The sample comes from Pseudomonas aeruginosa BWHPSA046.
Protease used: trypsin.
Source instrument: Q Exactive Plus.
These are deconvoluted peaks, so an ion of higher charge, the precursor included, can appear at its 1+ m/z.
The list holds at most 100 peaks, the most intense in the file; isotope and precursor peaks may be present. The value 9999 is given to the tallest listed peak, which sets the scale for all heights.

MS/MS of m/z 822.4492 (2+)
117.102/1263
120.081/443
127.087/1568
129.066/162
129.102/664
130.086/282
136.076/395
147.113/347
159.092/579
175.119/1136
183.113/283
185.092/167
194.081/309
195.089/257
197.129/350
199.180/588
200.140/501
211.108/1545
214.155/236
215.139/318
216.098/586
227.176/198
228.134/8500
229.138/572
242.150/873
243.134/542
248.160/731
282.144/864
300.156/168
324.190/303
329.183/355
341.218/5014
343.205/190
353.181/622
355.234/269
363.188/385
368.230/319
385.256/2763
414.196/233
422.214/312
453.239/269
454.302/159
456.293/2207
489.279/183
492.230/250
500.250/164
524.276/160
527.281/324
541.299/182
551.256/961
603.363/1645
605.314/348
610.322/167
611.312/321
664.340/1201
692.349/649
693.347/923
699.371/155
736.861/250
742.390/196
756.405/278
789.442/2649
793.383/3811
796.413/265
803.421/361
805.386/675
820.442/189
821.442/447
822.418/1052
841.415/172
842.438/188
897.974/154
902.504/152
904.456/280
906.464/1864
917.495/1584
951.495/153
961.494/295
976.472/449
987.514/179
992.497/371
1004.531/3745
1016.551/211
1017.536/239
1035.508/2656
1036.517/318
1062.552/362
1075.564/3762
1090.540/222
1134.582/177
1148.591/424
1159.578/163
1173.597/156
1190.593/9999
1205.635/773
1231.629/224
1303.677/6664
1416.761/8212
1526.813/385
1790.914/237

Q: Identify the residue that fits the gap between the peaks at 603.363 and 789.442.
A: For a gap of 186.079, the match is tryptophan (W), with residue mass 186.079.

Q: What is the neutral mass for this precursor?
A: Neutral mass: 1642.884 Da; formula: (m/z − 1.00728) × 2.

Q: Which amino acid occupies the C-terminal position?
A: R = arginine.

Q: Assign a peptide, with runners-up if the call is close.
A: {"VQLIDASQWFAPLR": "99%"}

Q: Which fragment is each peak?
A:
- imm F, 120.081
- imm W, 159.092
- y1, 175.119
- internal-LI-CO, 199.180
- a2, 200.140
- b2-NH3, 211.108
- internal-QL-CO, 214.155
- internal-SQ, 216.098
- internal-LI, 227.176
- b2, 228.134
- b2 iso1, 229.138
- internal-QL, 242.150
- internal-IDA, 300.156
- b3-NH3, 324.190
- b3, 341.218
- internal-QLI, 355.234
- y3-NH3, 368.230
- y3, 385.256
- b4, 454.302
- y4, 456.293
- y5, 603.363
- y6, 789.442
- y7, 917.495
- y8, 1004.531
- y9, 1075.564
- y10, 1190.593
- y11, 1303.677
- y12, 1416.761
- y13-H2O, 1526.813